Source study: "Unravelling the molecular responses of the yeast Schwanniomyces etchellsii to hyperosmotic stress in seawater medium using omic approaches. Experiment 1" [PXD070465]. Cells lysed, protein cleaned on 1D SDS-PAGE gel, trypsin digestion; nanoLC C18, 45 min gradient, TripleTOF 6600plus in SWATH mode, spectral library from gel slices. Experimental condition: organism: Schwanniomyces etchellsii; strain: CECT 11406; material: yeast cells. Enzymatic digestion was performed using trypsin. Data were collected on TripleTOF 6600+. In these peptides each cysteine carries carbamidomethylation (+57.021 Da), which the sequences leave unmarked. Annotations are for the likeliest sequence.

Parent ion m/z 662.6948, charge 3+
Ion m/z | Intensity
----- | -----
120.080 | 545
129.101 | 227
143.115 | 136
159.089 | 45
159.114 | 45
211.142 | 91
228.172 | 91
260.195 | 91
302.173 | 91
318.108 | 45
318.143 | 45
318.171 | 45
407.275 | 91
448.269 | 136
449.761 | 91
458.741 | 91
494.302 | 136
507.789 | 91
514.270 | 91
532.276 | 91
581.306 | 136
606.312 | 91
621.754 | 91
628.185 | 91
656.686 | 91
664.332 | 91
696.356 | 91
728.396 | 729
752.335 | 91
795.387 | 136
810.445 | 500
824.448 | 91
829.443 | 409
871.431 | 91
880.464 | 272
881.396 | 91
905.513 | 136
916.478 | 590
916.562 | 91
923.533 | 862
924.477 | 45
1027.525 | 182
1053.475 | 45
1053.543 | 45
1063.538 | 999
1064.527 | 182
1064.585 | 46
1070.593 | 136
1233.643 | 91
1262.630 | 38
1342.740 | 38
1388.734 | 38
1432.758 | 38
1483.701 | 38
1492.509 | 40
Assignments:
m/z 260.20: y2
m/z 494.30: y4
m/z 728.40: y6
m/z 829.44: y7
m/z 916.48: y8
m/z 458.74: y8++
m/z 1063.54: y9
m/z 532.28: y9++
m/z 1233.64: y11
m/z 228.17: b2
m/z 810.45: b8
m/z 923.53: b9
m/z 1070.59: b10
m/z 129.10: y1-H2O
m/z 871.43: y16-NH3++
m/z 211.14: b2-NH3
m/z 905.51: b9-H2O
m/z 1388.73: b13-NH3
m/z 656.69: precursor-H2O+++
m/z 120.08: Imm-F
Proposed peptide: VKPLNNSGIFSTFSSFLK, 99%
Mods: none
Mass error: +0.2 ppm
Explained intensity: 66%
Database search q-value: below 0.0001
Residues the ladder does not order: V1-K2, P3-S7, F13-S14, S15-F16, L17-K18